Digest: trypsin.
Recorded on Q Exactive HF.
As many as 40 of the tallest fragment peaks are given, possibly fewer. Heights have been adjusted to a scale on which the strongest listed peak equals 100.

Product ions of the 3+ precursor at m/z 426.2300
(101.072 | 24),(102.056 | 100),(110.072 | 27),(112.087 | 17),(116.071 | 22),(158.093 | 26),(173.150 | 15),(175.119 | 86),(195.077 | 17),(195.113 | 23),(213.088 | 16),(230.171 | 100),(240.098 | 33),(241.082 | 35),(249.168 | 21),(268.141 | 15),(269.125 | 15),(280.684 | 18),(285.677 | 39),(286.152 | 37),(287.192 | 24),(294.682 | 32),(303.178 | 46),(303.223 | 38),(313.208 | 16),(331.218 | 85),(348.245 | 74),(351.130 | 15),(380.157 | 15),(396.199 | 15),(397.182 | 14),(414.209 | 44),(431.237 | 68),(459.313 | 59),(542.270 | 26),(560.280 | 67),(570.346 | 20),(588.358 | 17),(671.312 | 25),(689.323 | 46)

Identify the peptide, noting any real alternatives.
TK(tmt)EEEQQR
Confidence in the match: very strong

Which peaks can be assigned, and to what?
ion	m/z
imm(E)	102.056
tag ion	230.171
y1	175.119
y3	431.237
y4	560.280
b2	459.313
y5	689.323
y2	303.178
y3-NH3	414.209
b3-H2O^2+	285.677
y2-NH3	286.152
b3^2+	294.682
y4-H2O	542.270
y1-NH3	158.093
y5-H2O	671.312
imm(Q)	101.072
b3-H2O	570.346
imm(R-NH3)	112.087
b3	588.358

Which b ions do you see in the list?
b2 and b3.

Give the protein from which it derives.
Myosin-4 (Myh4, Q5SX39), residues 1265 to 1272; it is shared, with other genes numbering 1.

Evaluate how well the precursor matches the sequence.
The calculated m/z comes out at 426.2280, for an error of +4.7 ppm.